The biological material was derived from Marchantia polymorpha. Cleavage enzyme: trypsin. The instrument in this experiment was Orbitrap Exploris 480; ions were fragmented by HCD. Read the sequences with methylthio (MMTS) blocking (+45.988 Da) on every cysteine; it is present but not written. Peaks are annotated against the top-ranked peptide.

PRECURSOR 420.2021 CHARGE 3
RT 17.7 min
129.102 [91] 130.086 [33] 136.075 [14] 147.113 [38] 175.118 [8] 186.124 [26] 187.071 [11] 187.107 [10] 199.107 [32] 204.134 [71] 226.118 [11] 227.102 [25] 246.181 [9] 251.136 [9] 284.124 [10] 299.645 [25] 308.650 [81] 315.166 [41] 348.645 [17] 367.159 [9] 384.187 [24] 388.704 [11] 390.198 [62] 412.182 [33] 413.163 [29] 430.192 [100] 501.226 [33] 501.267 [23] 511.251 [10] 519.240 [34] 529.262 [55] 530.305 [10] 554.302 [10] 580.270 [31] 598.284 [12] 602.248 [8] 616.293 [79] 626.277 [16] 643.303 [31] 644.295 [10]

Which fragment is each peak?
y_1 (147.113), y_2 (204.134), y_4 (390.198), y_5 (519.240), y_6 (616.293), y_6^2 (308.650), b_2 (186.124), b_3 (315.166), b_4 (430.192), b_5 (529.262), b_6 (643.303), y_1-H2O (129.102), y_1-NH3 (130.086), y_2-NH3 (187.107), y_5-H2O (501.226), y_6-H2O (598.284), y_6-H2O^2 (299.645), b_4-H2O (412.182), b_4-NH3 (413.163), b_5-H2O (511.251), b_6-NH3 (626.277), a_5 (501.267), internal GE (187.071), internal PE-CO (199.107), internal PE (227.102), internal PEG (284.124)

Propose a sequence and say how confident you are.
KGEDVNPEGEGK
Chance of being right: 99%